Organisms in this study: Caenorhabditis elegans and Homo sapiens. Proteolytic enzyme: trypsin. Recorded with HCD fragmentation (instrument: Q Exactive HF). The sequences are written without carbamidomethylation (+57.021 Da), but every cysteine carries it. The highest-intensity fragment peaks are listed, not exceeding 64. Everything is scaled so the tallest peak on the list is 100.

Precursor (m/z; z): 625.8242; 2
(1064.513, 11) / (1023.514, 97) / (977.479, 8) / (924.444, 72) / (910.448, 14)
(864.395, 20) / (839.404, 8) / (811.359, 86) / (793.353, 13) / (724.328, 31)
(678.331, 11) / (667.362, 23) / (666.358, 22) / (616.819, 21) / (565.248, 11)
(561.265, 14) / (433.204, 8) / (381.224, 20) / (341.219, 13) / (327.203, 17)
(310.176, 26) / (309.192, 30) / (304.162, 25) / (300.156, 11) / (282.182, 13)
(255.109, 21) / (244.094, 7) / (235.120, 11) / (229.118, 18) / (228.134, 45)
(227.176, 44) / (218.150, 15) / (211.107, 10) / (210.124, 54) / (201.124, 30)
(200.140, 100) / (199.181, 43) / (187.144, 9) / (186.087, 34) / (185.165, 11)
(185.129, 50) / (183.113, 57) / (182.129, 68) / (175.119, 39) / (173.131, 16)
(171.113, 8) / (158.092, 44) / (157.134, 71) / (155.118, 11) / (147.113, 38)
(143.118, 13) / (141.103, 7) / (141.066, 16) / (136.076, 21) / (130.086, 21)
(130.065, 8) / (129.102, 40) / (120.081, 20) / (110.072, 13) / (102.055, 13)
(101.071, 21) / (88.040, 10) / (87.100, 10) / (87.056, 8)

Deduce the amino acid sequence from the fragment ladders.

With a charge of 2+, the precursor at m/z 625.8242 amounts to 1249.634 Da as a neutral molecule.

The y series goes from the C-terminus, and its starting value is water plus a proton (19.018):
y1 175.119: +156.101 = R
y2 304.162: +129.043 = E
y3 433.204: +129.042 = E
y4 561.265: +128.061 = Q
y5 724.328: +163.063 = Y
y6 811.359: +87.031 = S
y7 924.444: +113.085 = L/I
y8 1023.514: +99.070 = V
Spacing between the final y ion and MH+: 227.13 = possibly A + R, or L/I + N, or Q + V

b series, N-terminal residue first, counted from a proton (1.007):
b2 228.134: +227.127 = possibly A + R, or L/I + N, or Q + V
b3 327.203: +99.069 = V

The steps fix {227.127}VLSYQEER, where a mass stands for residues that they leave open. Each L may be isoleucine.

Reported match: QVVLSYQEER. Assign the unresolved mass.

227.127: QV, 227.127 by calculation
Whole peptide: calculated 1249.630 Da, measured 1249.634.

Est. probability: 0.99
Explained peaks: 175.119 (y1+) | 304.162 (y2+) | 433.204 (y3+) | 561.265 (y4+) | 724.328 (y5+) | 811.359 (y6+) | 924.444 (y7+) | 1023.514 (y8+) | 228.134 (b2+) | 327.203 (b3+) | 158.092 (y1-NH3+) | 793.353 (y6-H2O+) | 210.124 (b2-H2O+) | 211.107 (b2-NH3+) | 309.192 (b3-H2O+) | 310.176 (b3-NH3+) | 101.071 (a1+) | 200.140 (a2+) | 616.819 (precursor-H2O++) | 183.113 (int. LS-H2O) | 201.124 (int. LS) | 102.055 (immonium E) | 136.076 (immonium Y)